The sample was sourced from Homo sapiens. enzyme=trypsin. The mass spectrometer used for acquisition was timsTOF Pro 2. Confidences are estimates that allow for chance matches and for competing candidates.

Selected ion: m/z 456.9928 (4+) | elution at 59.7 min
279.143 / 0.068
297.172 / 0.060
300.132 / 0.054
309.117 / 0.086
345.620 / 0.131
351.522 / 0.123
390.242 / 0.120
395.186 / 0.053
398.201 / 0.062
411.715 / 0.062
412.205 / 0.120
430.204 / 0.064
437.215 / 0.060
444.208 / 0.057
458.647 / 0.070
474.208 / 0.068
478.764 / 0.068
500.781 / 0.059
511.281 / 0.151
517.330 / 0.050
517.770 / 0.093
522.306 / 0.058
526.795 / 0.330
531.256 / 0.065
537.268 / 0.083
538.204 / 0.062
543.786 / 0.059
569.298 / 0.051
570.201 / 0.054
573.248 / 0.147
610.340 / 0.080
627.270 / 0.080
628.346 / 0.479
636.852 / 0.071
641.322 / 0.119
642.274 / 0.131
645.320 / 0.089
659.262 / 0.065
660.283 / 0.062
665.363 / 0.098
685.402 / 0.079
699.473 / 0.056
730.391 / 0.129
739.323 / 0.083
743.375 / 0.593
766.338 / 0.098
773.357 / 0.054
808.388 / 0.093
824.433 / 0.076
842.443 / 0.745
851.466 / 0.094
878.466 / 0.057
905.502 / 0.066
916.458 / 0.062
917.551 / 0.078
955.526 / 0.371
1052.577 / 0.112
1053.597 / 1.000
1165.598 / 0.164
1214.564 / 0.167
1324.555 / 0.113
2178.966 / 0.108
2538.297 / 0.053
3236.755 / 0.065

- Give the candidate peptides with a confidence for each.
  ETNLDSLPLVDTHSKR
Conf.: near certain, 99%

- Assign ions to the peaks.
  - y3, 390.24
- y5, 628.35
- y6, 743.38
- y7, 842.44
- y8, 955.53
- y9, 1052.58
- y9 2+, 526.80
- b5, 573.25
- b6, 660.28
- b7, 773.36
- y5-H2O, 610.34
- y7-H2O, 824.43
- b6-H2O, 642.27
- int. TNLD, 444.21

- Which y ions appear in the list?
  y3, y5, y6, y7, y8 and y9.

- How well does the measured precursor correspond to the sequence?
  m/z calculated: 456.9917. Resulting error: +2.4 ppm.

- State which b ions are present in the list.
  b5, b6 and b7.

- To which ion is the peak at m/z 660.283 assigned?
  The peak at m/z 660.283 is b6: the first 6 residues (ETNLDS), charge 1+.